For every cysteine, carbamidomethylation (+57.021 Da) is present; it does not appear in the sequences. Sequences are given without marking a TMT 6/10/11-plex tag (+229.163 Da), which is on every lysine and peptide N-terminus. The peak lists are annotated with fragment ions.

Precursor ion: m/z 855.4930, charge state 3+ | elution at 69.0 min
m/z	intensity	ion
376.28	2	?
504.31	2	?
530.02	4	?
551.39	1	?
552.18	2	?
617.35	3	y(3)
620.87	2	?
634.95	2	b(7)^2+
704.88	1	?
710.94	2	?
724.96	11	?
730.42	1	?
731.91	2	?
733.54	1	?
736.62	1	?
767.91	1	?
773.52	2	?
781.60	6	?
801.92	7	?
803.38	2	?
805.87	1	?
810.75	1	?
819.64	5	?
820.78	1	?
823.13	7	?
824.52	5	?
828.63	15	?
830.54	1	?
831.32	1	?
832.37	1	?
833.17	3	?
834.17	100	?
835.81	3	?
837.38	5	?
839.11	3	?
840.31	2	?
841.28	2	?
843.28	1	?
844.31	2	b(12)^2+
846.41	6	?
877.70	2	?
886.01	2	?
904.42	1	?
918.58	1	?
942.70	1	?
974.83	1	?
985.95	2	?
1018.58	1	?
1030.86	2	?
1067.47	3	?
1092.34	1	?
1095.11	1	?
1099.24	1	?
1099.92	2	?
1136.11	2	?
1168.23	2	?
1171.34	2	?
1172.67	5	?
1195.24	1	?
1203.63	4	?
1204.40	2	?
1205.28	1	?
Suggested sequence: HYGNKPIGM(ox)GGTFIIQK
Confidence: strong
Molecular formula: C109[13C]12H193N26[15N]3O29S
Mass error: +0.7 ppm
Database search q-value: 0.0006
Neutral mass: 2563.457 Da
Order not fixed by the main ion series: H1-I7, G8-T12, F13-I14, I15-K17

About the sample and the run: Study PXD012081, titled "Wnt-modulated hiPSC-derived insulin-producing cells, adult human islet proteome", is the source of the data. This sample is of Homo sapiens origin. Experimental condition: run type: fraction series; material: hiPSC-derived pancreatic endocrine cells and adult pancreatic islets (mixed in TMT pool); extract: basic pH reversed-phase peptide fraction. Proteins were subjected to digestion with trypsin. MS2 spectra: CID, acquired on Orbitrap Fusion. Fragment m/z values are accurate only to about 0.5.